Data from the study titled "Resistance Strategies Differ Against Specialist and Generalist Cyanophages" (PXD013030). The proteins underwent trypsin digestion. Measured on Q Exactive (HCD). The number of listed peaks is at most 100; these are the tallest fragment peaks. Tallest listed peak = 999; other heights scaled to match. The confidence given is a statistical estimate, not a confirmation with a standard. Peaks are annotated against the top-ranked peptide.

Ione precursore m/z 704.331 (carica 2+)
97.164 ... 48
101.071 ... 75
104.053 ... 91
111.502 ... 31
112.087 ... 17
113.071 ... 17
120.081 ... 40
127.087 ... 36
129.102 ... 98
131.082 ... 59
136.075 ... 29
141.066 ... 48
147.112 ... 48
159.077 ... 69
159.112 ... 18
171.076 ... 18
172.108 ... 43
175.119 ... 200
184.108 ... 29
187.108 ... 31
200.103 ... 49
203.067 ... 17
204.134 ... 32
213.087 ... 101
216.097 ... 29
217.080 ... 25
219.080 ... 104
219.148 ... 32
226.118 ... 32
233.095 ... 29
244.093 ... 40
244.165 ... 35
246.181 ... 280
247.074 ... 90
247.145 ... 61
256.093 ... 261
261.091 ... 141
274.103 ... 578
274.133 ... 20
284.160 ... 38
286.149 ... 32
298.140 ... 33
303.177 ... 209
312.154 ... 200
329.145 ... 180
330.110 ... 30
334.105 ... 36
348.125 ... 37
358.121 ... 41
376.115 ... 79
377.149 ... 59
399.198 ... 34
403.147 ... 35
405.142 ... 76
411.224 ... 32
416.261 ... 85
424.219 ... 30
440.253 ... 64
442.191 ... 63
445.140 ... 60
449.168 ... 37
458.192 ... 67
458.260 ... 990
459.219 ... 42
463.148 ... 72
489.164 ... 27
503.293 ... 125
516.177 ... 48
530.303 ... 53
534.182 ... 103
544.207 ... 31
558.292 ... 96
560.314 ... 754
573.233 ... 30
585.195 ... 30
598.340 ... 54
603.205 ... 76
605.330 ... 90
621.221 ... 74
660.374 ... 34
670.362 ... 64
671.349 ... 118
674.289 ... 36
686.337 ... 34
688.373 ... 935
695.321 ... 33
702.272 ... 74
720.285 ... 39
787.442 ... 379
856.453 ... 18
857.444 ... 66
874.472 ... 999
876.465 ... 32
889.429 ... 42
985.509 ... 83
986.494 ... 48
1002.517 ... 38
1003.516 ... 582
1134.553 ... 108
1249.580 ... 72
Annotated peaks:
ion	m/z
imm. Q	101.07
imm. M	104.05
imm. R-NH3	112.09
a_2	131.08
b_2-H2O	141.07
b_2	159.08
internal SV-CO	159.11
y_1	175.12
internal SV	187.11
internal SD	203.07
internal ES	217.08
internal DM-CO	219.08
internal ME-CO	233.10
internal DM	247.07
b_3-H2O	256.09
internal ME	261.09
b_3	274.10
y_2-NH3	286.15
y_2	303.18
internal MES-H2O	330.11
internal SDM	334.11
internal MES	348.13
internal DME	376.12
a_4	377.15
b_4	405.14
y_3	416.26
internal SDME	463.15
y_4	503.29
b_5-H2O	516.18
b_5	534.18
y_5	560.31
b_6-H2O	603.21
b_6	621.22
y_6-H2O	670.36
y_6-NH3	671.35
y_6	688.37
prec-H2O++	695.32
b_7-H2O	702.27
b_7	720.29
y_7	787.44
y_8-NH3	857.44
y_8	874.47
y_9-H2O	985.51
y_9-NH3	986.49
y_9	1003.52
y_10	1134.55
y_11	1249.58
Sequence: ASDMESVQGSIQR
How sure: 99%
Modified residues: none | Chemical formula: C55H94N18O23S | Theoretical neutral mass: 1406.6460 Da | Cleavages seen: 11 of 12 | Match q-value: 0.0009 | Neutral mass: 1406.647 Da | Termini: one end was not made by the enzyme | Order taken from the database: A1-S2